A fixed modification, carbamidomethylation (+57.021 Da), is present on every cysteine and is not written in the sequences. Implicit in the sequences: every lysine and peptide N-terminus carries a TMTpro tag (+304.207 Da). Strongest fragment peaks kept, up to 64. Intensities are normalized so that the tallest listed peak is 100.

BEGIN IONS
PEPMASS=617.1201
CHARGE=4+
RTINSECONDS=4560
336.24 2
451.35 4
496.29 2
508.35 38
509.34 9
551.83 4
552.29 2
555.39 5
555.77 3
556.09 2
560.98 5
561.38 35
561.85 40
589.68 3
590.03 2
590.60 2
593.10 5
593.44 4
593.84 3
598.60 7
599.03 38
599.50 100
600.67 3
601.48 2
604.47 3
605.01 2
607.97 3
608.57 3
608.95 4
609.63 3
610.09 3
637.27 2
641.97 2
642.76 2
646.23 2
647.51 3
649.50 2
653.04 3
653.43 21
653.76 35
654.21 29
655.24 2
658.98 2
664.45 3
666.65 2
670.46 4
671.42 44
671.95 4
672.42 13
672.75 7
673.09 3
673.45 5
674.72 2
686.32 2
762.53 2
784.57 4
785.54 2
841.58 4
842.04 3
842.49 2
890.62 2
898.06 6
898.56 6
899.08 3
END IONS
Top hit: GSISIQTEEKIYGK [almost certain]
Elemental formula: C92[13C]21H188N20[15N]6O33; Precursor error: +6.2 ppm; Share of listed intensity explained: 27%; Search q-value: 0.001; Neutral mass: 2464.451 Da
Assignments: 451.35 y1, 508.35 y2, 509.34 y2 M+1, 653.43 y3-H2O, 654.21 y3-NH3, 655.24 y3-NH3 M+1, 671.42 y3, 762.53 b5, 784.57 y4, 785.54 y4 M+1, 890.62 b6

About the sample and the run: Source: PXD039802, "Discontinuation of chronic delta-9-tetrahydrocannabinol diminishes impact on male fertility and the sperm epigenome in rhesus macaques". Species sampled: Macaca mulatta. The sample: run type: fraction series; material: seminal fluid; mixed conditions: pre-THC, moderate THC, heavy THC and post-discontinuation samples plus pooled reference. The proteins had been digested by trypsin. Data were collected on Orbitrap Fusion. Fragment m/z values are accurate only to about 0.5.